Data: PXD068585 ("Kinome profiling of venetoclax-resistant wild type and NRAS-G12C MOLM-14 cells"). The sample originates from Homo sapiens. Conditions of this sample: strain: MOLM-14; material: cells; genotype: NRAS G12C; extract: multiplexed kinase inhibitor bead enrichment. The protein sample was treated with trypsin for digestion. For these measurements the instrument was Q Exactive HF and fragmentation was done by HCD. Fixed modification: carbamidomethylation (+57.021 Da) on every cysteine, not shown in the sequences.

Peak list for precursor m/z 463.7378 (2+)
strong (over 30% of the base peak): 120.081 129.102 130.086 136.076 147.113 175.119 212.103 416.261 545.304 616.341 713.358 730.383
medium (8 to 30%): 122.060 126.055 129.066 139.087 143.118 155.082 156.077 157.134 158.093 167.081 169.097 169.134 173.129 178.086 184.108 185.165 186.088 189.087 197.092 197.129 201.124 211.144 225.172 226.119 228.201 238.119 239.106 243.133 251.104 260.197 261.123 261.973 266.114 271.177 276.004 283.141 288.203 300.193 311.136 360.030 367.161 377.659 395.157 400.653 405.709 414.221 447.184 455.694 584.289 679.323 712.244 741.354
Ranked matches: {"[+42.0106]-GPNAEQLR": 0.90}
Elemental formula: C38H63N13O14
Mass error: -0.8 ppm
Cleavages seen: 7 of 7
Source protein: Serine/threonine-protein phosphatase 6 regulatory subunit 1 (PPP6R1, Q9UPN7)
Residues: 481-488
Taxon: Homo sapiens
Stretches of unproven order: none
Fragment annotation:
m/z 158.093: y1-NH3
m/z 169.097: a2
m/z 175.119: y1
m/z 197.092: b2
m/z 271.177: y2-NH3
m/z 283.141: a3
m/z 288.203: y2
m/z 311.136: b3
m/z 405.709: y7-NH3++
m/z 414.221: y7++
m/z 416.261: y3
m/z 545.304: y4
m/z 616.341: y5
m/z 713.358: y6-NH3
m/z 730.383: y6